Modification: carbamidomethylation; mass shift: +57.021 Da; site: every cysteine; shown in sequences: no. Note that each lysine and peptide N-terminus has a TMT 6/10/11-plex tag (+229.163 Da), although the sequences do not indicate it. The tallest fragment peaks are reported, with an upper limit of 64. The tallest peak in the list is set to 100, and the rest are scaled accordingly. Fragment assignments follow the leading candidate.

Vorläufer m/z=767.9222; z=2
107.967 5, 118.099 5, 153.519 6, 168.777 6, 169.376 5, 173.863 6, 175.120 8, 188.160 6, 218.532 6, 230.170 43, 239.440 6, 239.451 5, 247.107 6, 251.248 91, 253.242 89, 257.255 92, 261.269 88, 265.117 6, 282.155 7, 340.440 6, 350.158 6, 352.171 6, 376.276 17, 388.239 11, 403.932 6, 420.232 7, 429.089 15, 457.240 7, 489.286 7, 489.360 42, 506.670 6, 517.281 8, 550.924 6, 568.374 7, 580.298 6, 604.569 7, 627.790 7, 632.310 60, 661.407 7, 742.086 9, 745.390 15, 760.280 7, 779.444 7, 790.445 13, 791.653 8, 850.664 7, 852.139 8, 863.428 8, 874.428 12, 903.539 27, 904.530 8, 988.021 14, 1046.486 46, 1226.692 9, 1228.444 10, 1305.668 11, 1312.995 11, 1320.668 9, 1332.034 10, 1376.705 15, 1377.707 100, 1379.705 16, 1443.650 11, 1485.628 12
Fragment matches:
tag ion 230.170
y1+ 376.276
a2+ 388.239
a3+ 489.286
y2+ 489.360
b3+ 517.281
b4+ 632.310
y4+ 661.407
b5+ 745.390
y5+ 790.445
b6+ 874.428
y6+ 903.539
b8+ 1046.486
Sequences that fit:
1. GETDLEGDLK	very strong
Modifications: only the fixed ones | Chemical formula: C60[13C]8H113N13[15N]2O24 | Calculated monoisotopic mass: 1533.8292 Da | Error: +0.4 ppm | Backbone bonds with an ion: 6 of 9 | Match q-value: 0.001 | Protein match: Bifunctional polynucleotide phosphatase/kinase (MGAL_10B068040, A0A8B6GZQ1) | Protein positions: 21-30 | Species: Mytilus galloprovincialis | Precursor neutral mass: 1533.830 Da

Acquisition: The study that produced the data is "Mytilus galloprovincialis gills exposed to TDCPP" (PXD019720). The sample is from Mytilus galloprovincialis. Enzymatic digestion was performed using trypsin. MS/MS acquired on LTQ Orbitrap Elite.